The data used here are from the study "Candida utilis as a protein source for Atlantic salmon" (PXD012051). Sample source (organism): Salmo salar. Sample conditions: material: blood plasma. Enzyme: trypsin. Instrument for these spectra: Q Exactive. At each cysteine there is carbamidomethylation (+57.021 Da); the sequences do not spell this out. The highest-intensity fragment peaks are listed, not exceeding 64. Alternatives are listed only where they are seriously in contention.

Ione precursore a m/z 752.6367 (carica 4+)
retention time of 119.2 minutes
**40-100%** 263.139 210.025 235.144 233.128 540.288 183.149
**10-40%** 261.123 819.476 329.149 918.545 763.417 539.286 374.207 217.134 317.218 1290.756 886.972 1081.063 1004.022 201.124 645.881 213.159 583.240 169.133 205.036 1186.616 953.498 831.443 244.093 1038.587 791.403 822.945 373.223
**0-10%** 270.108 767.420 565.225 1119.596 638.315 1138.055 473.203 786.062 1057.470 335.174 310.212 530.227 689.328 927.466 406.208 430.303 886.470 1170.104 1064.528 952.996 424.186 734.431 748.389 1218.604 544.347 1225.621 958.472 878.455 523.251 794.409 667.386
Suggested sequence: YVIPYPDGPTDQQNEPFKVFQNLGLK [90%]
Theoretical neutral mass: 3006.5127 Da | Mass error: +1.7 ppm | Bond coverage: 12 of 25 | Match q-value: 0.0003 | Residues whose order the peaks leave open: Y1-V2, I3-Y5, D7-T10, D11-Q12, N14-E15, P16-K18, F20-Q21, G24-K26
Assigned peaks: 235.144 (a2+) | 263.139 (b2+) | 270.108 (internal-PDG) | 310.212 (internal-VIP) | 317.218 (y3+) | 373.223 (internal-PFK) | 374.207 (internal-IPY) | 430.303 (y4+) | 473.203 (internal-PYPD) | 530.227 (internal-PYPDG) | 544.347 (y5+) | 645.881 (y11++) | 748.389 (parent-NH3++++) | 767.420 (y13++) | 791.403 (y21+++) | 819.476 (y7+) | 822.945 (y14-NH3++) | 831.443 (y14++) | 886.470 (y15-H2O++) | 886.972 (y15-NH3++) | 918.545 (y8+) | 952.996 (y16++) | 1138.055 (y20++) | 1186.616 (y21++) | 1290.756 (y11+)